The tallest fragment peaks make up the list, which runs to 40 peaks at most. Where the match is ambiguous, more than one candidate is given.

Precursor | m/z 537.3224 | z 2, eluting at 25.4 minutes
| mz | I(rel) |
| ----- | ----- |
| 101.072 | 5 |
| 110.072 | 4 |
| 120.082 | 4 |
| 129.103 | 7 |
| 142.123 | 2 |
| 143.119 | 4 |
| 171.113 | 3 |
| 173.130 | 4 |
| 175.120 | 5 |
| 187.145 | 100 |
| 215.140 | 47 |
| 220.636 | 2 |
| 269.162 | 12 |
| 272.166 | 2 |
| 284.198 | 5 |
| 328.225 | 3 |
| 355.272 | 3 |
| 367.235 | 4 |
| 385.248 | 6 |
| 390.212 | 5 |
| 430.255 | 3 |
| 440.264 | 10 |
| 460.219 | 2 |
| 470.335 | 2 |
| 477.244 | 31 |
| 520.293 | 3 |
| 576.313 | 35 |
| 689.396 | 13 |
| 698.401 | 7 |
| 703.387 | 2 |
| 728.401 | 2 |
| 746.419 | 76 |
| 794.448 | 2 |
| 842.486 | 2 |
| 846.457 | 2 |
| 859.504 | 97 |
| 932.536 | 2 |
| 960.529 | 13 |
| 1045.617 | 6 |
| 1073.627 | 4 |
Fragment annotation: 175.120 -> y1 +R; 390.212 -> y3 +SQ; 477.244 -> y4 +S; 576.313 -> y5 +V; 689.396 -> y6 +L; 746.419 -> y7 +G; 859.504 -> y8 +L; 430.255 -> y8²⁺; 215.140 -> b2 +TI; 328.225 -> b3 +L; 385.248 -> b4 +G; 460.219 -> y4-NH3; 367.235 -> b4-H2O; 187.145 -> a2; 143.119 -> LG-CO internal; 171.113 -> LG internal; 284.198 -> ILG internal; 101.072 -> Q immonium
Best match: TILGLVSSQR - 0.99
Modified residues: none | Theoretical neutral mass: 1072.6241 Da | Matched intensity: 83% | Bond coverage: 7 of 9 | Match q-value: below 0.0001 | Protein's organism: Acididesulfobacillus acetoxydans | Order taken from the database: T1-I2, S8-Q9

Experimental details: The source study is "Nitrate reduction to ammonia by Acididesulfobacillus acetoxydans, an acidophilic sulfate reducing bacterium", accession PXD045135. The material is from Acididesulfobacillus acetoxydans. The sample: strain: DSM 29876; material: cells; medium: anoxic basal medium with glycerol and yeast extract; time: mid-exponential phase; treatment: sulfate as electron acceptor (20 mM sulfate). The protease used was trypsin. Instrument and fragmentation method: Orbitrap Exploris 480, HCD.